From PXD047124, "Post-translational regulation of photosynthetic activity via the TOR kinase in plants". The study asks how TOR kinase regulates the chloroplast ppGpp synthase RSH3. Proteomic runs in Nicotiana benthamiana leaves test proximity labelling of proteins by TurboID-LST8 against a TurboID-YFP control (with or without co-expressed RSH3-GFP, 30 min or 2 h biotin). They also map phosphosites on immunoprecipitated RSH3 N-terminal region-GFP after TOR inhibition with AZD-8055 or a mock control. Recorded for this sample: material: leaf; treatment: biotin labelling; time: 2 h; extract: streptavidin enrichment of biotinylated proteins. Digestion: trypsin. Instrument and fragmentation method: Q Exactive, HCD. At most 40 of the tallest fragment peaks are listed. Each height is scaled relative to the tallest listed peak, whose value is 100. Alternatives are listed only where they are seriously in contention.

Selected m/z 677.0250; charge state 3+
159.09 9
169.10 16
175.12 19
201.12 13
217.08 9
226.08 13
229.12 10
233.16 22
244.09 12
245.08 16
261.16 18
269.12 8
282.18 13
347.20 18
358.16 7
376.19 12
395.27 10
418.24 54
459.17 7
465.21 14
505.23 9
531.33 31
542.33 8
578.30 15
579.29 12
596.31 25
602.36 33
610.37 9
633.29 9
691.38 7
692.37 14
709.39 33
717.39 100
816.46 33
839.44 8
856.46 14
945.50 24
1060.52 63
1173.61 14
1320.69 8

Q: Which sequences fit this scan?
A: ENAPAIIFIDEVDAIATAR
Match confidence: near certain
Could also be: none

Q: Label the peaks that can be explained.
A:
- y1, 175.12
- y3, 347.20
- y4, 418.24
- y5, 531.33
- y6, 602.36
- y7, 717.39
- y8, 816.46
- y9, 945.50
- y10, 1060.52
- y11, 1173.61
- y12, 1320.69
- b2, 244.09
- b6, 596.31
- b7, 709.39
- b8, 856.46
- b2-H2O, 226.08
- b5-H2O, 465.21
- b6-H2O, 578.30
- b7-H2O, 691.38
- b8-NH3, 839.44
- AP internal, 169.10
- ID-CO internal, 201.12
- DE-CO internal, 217.08
- ID internal, 229.12
- IF-CO internal, 233.16
- DE internal, 245.08
- IF internal, 261.16
- PAI internal, 282.18
- IDE internal, 358.16
- FID internal, 376.19
- PAII internal, 395.27
- DEVD internal, 459.17
- FIDE internal, 505.23
- PAIIF internal, 542.33